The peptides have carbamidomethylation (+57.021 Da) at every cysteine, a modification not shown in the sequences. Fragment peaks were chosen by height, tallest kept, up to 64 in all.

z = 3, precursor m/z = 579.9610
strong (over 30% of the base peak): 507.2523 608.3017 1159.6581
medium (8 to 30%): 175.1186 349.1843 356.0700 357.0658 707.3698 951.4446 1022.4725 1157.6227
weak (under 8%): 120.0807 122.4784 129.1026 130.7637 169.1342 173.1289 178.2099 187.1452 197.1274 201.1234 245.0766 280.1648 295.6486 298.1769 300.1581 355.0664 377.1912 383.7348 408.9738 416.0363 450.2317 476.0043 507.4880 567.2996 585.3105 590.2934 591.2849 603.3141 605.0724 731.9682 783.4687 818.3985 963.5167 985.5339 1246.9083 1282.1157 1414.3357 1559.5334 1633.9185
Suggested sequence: LTTVGMIADEVTGTSSR (0.99)
Modifications: none | Formula: C71H124N20O28S | Theoretical neutral mass: 1736.8615 Da | Precursor error: -0.2 ppm | Share of listed intensity explained: 49% | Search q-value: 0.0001 | Taxon: Trichoplusia ni
Ion assignments:
- 175.1186: y1
- 349.1843: y3
- 450.2317: y4
- 507.2523: y5
- 608.3017: y6
- 707.3698: y7
- 951.4446: y9
- 1022.4725: y10
- 603.3141: b6
- 590.2934: y6-H2O
- 295.6486: y6-H2O^2
- 818.3985: y8-H2O
- 197.1274: b2-H2O
- 298.1769: b3-H2O
- 585.3105: b6-H2O
- 187.1452: a2
- 173.1289: internal-TV-CO
- 201.1234: internal-TV
- 245.0766: internal-DE
- 300.1581: internal-IAD

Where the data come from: Species in the dataset: Spodoptera frugiperda and Trichoplusia ni. Sample conditions: strain: High Five; material: cells; extract: tryptic peptides, high pH reversed-phase prefractionated; method: MaxQuant Andromeda peak list, HCD FTMS. Digest: trypsin. Fragment peaks have been charge-reduced to 1+ wherever their charge could be determined.